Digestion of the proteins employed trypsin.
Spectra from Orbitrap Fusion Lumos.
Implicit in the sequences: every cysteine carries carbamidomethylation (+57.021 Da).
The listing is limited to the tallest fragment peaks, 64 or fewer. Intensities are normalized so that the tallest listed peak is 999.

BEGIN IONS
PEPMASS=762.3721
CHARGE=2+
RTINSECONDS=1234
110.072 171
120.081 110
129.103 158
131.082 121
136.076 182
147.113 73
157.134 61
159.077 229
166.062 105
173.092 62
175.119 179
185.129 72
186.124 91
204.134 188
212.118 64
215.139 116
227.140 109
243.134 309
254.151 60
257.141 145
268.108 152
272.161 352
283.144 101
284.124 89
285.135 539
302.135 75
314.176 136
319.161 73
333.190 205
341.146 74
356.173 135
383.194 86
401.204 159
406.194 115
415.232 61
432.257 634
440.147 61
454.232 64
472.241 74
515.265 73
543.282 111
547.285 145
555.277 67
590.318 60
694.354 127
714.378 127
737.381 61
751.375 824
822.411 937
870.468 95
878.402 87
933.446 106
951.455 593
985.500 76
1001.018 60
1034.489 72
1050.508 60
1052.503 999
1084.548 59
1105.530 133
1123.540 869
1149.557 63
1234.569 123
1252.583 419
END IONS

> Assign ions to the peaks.
175.12 y1, 333.19 y3, 432.26 y4, 547.29 y5, 694.35 y6, 751.38 y7, 822.41 y8, 951.46 y9, 1052.50 y10, 1123.54 y11, 1252.58 y12, 159.08 b2, 272.16 b3, 401.20 b4, 472.24 b5, 415.23 y4-NH3, 933.45 y9-H2O, 1034.49 y10-H2O, 1105.53 y11-H2O, 1234.57 y12-H2O, 254.15 b3-H2O, 383.19 b4-H2O, 454.23 b5-H2O, 555.28 b6-H2O, 131.08 a2, 157.13 int(AL-CO), 173.09 int(AT), 185.13 int(AL), 215.14 int(LE-CO), 243.13 int(LE), 284.12 int(EAT-H2O), 302.14 int(EAT), 120.08 immonium F

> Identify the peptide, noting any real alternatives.
1) SALEATEAGFDVGTR - very strong, 99%

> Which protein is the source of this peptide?
Outer membrane protein TolC (tolC, Q9K2Y1), residues 367 to 381.

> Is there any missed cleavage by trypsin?
Missed sites: 0.